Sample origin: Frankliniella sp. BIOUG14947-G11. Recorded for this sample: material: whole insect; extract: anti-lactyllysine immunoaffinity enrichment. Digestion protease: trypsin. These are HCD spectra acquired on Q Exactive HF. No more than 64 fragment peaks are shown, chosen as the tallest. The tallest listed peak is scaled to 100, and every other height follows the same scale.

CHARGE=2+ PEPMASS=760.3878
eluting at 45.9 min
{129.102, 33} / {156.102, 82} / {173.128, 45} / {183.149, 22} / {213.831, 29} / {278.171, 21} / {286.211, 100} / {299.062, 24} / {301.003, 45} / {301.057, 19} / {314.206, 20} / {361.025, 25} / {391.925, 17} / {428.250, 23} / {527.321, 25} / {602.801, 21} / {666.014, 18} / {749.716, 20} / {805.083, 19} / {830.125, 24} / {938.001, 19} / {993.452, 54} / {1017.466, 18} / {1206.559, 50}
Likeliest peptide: K(lac)INVGVDLDM(ox)AEK [about even]
Neutral mass: 1518.761 Da
Fragment assignments: 129.10: y1-H2O, 173.13: a1, 286.21: a2, 314.21: b2, 428.25: b3, 527.32: b4, 993.45: y9, 1206.56: y11